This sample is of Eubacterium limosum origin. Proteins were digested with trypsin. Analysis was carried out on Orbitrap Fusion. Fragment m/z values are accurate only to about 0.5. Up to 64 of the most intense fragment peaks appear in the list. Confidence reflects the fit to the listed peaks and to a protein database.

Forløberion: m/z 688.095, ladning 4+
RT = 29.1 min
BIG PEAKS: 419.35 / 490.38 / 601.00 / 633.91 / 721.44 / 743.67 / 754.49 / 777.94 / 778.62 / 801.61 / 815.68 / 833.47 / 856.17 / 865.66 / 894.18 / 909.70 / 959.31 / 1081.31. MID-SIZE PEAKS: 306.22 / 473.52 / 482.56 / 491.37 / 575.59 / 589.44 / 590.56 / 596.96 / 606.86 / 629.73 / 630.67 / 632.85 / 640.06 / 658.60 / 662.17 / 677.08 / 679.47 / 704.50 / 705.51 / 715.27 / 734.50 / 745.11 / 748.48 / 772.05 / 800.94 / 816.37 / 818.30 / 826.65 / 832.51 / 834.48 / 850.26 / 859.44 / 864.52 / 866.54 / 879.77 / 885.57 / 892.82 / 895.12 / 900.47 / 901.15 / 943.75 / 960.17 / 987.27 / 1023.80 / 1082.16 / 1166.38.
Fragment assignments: 306.22 is y2 +MR; 419.35 is y3 +L; 490.38 is y4 +A; 589.44 is y5 +V; 704.50 is y6 +D; 833.47 is y7 +E; 743.67 is y14²⁺; 800.94 is y15²⁺ +D; 865.66 is y16²⁺ +E; 894.18 is y17²⁺ +G; 943.75 is y18²⁺ +V; 629.73 is y18³⁺; 987.27 is y19²⁺ +S; 818.30 is y24³⁺; 856.17 is y25³⁺ +L; 879.77 is y26³⁺ +A; 864.52 is b9; 482.56 is b10²⁺ +V; 575.59 is b12²⁺ +GE; 632.85 is b13²⁺ +D; 909.70 is b19²⁺; 959.31 is b20²⁺ +V; 640.06 is b20³⁺; 1023.80 is b21²⁺ +E; 1081.31 is b22²⁺ +D; 721.44 is b22³⁺; 754.49 is b23³⁺ +V; 1166.38 is b24²⁺ +A; 777.94 is b24³⁺; 734.50 is y14-H2O²⁺; 491.37 is y4 13C; 705.51 is y6 13C; 834.48 is y7 13C
Best match: IALTHAGISVGEDGGSHQSVEDVALMR (confident, 99%)
Modifications: none | Chemical formula: C115H189N35O41S | Calculated mass: 2748.3501 Da | Share of listed intensity explained: 66% | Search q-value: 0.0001 | Neutral mass: 2748.351 Da